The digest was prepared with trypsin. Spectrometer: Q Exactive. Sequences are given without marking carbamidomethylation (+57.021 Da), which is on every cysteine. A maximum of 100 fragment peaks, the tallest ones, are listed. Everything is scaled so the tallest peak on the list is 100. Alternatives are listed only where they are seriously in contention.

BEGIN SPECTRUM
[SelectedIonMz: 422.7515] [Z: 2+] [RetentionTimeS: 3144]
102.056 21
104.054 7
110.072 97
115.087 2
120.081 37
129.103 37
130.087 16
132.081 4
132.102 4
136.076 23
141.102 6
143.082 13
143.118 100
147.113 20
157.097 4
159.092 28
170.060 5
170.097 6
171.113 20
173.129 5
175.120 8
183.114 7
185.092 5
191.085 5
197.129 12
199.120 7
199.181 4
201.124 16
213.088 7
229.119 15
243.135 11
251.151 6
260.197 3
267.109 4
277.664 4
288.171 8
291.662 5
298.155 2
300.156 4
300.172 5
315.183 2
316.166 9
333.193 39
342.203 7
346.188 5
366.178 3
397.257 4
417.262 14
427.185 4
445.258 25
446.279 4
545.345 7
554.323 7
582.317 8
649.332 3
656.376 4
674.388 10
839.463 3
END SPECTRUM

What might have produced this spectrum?
GLEVIWK
Probability: 99%
Not ruled out: none found

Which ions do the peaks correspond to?
147.113 (y1), 333.193 (y2), 446.279 (y3), 545.345 (y4), 674.388 (y5), 171.113 (b2), 300.156 (b3), 129.103 (y1-H2O), 130.087 (y1-NH3), 315.183 (y2-H2O), 316.166 (y2-NH3), 656.376 (y5-H2O), 143.118 (a2), 342.203 (internal LEV), 102.056 (imm(E)), 159.092 (imm(W))

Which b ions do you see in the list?
b2 and b3.

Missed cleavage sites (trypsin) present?
None.

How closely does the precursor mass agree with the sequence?
From the calculated m/z, 422.7500, an error of +3.6 ppm follows.

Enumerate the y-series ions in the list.
y1, y2, y3, y4 and y5.